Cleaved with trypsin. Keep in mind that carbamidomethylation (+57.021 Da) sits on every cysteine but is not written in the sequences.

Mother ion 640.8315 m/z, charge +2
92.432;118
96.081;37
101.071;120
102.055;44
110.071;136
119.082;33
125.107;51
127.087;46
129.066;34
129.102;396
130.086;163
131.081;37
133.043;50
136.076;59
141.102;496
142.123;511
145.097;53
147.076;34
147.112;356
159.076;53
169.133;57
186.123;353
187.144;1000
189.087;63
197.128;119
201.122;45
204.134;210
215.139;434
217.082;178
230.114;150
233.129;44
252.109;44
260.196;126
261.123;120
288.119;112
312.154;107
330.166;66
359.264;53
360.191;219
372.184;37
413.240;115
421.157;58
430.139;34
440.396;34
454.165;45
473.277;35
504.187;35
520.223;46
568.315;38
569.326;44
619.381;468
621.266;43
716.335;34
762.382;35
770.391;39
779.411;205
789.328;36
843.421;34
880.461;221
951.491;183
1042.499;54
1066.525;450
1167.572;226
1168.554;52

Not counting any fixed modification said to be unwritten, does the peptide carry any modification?
Modifications to report: none.

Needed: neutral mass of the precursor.
It comes to 1279.648 Da, via (m/z − 1.00728) × 2.

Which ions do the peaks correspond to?
129.102 → y1-H2O
130.086 → y1-NH3
133.043 → immonium C(cam)
136.076 → immonium Y
147.112 → y1
187.144 → a2
189.087 → int TD-CO
197.128 → b2-H2O
215.139 → b2
217.082 → int TD
233.129 → int PY-CO
260.196 → y2
261.123 → int PY
288.119 → int TDA
312.154 → b3-H2O
330.166 → b3
359.264 → y3
360.191 → int PYV
421.157 → int CPY
473.277 → int PYVI
520.223 → int CPYV
619.381 → y5
762.382 → y6-NH3
779.411 → y6
880.461 → y7
951.491 → y8
1066.525 → y9
1167.572 → y10

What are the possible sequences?
ITDATCPYVIK (99%)